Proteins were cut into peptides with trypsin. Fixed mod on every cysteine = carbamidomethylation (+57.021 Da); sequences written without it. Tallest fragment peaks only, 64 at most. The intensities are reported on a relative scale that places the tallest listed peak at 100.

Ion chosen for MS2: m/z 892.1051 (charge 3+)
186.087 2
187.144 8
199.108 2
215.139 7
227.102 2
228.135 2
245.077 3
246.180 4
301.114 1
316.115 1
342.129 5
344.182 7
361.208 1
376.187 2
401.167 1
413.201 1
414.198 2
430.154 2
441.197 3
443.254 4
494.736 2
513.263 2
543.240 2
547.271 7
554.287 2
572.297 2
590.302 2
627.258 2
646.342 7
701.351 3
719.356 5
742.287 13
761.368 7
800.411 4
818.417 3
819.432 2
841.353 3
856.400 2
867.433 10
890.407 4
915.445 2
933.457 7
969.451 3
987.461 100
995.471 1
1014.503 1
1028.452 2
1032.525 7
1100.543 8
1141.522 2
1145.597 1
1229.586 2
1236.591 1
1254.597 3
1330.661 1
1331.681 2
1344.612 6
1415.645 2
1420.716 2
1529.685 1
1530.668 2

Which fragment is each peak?
y2 246.180; y3 361.208; y5 547.271; y6 646.342; y7 761.368; y8 890.407; y9 987.461; y10 1100.543; y11 1229.586; y12 1344.612; y13 1415.645; y14 1529.685; b2 215.139; b3 344.182; b4 443.254; b6 719.356; b7 818.417; b8 933.457; b9 1032.525; b10 1145.597; y9-H2O 969.451; b5-H2O 572.297; b6-H2O 701.351; b7-H2O 800.411; b8-H2O 915.445; b9-H2O 1014.503; a2 187.144; NA internal 186.087; PE-CO internal 199.108; PE internal 227.102; LN internal 228.135; DE internal 245.077; NAD internal 301.114; ADE internal 316.115; PED internal 342.129; EVF internal 376.187; EDVG internal 401.167; LNAD internal 414.198; NADE internal 430.154; PEDV internal 441.197; PEDVGE internal 627.258

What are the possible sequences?
TLEVFEVDVLNADEIPEDVGEDVK - high, 99%

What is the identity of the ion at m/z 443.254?
m/z 443.254 is identified as b4, representing the first 4 residues (TLEV), charge 1+.

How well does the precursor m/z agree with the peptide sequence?
The theoretical value, m/z 892.1042, yields a relative error of +1.0 ppm.

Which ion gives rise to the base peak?
For m/z 987.461, the assignment is y9: the last 9 residues (PEDVGEDVK), charge 1+.